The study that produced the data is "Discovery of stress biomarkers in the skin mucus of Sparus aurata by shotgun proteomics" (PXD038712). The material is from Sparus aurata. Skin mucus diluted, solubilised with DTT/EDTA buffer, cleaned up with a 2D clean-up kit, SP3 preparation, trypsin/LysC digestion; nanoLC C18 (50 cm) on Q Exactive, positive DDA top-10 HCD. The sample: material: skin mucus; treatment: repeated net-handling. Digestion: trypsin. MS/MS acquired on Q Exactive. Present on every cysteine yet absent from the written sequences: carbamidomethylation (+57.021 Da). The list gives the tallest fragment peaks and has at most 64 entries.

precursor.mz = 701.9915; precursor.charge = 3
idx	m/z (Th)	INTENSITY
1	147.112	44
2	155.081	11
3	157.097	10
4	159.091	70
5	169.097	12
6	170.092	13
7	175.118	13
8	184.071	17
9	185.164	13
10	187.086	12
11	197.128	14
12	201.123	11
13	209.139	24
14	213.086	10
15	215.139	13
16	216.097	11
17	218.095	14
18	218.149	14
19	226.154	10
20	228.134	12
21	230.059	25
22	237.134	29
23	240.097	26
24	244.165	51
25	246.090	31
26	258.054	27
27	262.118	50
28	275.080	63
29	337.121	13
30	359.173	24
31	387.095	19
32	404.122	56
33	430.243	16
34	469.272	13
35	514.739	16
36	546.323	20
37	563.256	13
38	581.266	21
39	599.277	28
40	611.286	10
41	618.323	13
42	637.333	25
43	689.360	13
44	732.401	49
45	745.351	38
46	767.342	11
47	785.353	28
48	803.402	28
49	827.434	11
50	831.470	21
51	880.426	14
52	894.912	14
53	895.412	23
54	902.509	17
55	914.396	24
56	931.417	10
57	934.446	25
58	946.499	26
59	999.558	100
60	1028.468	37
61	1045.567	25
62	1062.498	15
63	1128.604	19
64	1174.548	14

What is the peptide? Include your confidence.
1. HVSSSTWEQQMNASTWPK (prob. 0.99)

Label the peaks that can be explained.
y1 +K	147.112
y2 +P	244.165
y3 +W	430.243
y5 +ST	618.323
y6 +A	689.360
y7 +N	803.402
y8 +M	934.446
y9 +Q	1062.498
b2 +HV	237.134
b6	599.277
b7 +W	785.353
b8 +E	914.396
y2-H2O	226.154
b6-H2O	581.266
b7-H2O	767.342
a2	209.139
imm. W	159.091
Likely co-fragmented peptide: CNEPAVWSQLAK, charge 2, m/z 701.84; its peaks: y2 218.149, b2 275.080, b3 404.122, y5 546.323, y6 732.401, y7 831.470, y8 902.509, y9 999.558, y10 1128.604